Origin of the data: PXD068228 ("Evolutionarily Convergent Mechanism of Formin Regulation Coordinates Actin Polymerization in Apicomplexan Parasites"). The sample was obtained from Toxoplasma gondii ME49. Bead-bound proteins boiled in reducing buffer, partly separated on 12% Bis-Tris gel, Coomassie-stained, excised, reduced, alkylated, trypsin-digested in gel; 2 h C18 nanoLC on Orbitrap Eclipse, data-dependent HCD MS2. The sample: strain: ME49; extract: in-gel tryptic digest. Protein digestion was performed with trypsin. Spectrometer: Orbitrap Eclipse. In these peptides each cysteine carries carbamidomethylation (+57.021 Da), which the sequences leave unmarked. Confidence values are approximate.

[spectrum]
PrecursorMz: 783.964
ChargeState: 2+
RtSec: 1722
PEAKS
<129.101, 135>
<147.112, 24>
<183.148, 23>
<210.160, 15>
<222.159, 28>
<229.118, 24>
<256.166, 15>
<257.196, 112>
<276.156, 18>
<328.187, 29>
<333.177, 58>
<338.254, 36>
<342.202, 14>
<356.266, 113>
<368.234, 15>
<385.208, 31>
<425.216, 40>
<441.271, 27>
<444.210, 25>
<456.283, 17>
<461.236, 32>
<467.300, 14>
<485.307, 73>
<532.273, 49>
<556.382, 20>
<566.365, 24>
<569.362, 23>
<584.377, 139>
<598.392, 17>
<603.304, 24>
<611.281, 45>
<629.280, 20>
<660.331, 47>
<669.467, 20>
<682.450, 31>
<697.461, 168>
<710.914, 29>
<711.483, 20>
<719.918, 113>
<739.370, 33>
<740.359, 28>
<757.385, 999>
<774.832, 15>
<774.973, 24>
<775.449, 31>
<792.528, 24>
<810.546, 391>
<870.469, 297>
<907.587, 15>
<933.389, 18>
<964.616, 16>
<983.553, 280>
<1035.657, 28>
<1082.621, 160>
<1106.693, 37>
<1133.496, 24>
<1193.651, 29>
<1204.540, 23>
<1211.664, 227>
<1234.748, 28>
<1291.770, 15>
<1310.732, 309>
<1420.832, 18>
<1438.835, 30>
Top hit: KKVEVLLPGAAQGEK
Conf.: 99%
Chemical formula: C70H123N19O21
Monoisotopic mass: 1565.9141 Da
Share of listed intensity explained: 91%
Bonds covered: 14 of 14
Annotation: y1-18 129.101 | y1 147.112 | internal VE 229.118 | b2 257.196 | y2 276.156 | internal VEV 328.187 | y3 333.177 | b3-18 338.254 | internal EVL 342.202 | b3 356.266 | internal PGAAQ 425.216 | internal VEVL 441.271 | y4-17 444.210 | internal KVEV 456.283 | y4 461.236 | b4-18 467.300 | b4 485.307 | y5 532.273 | a5 556.382 | b5-18 566.365 | b5 584.377 | y6 603.304 | y7 660.331 | a6 669.467 | b6 697.461 | b14^2+ 710.914 | y14^2+ 719.918 | y8-18 739.370 | y8-17 740.359 | y8 757.385 | precursor-17^2+ 775.449 | b7-18 792.528 | b7 810.546 | y9 870.469 | b9 964.616 | y10 983.553 | b10 1035.657 | y11 1082.621 | b11 1106.693 | y12-18 1193.651 | y12 1211.664 | b12 1234.748 | b13 1291.770 | y13 1310.732 | y14 1438.835